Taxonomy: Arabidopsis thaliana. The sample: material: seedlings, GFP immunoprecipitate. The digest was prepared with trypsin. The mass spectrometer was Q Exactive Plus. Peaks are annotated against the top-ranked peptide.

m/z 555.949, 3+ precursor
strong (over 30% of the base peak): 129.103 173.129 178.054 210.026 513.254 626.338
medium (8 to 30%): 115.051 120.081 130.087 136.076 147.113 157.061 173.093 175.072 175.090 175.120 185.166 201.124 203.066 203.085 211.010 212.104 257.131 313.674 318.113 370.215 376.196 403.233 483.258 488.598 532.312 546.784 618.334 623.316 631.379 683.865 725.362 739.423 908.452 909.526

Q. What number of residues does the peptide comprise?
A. 15 amino acid residues.

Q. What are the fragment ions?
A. 175.120 y1; 376.196 y3; 513.254 y4; 257.131 y4^2+; 626.338 y5; 313.674 y5^2+; 739.423 y6; 370.215 y6^2+; 909.526 y8; 683.865 y12^2+; 488.598 y13^3+; 203.066 b2; 618.334 y11-NH3^2+; 175.072 a2

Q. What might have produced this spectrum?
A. SDPNQNTGIIIHNSR
How sure: confident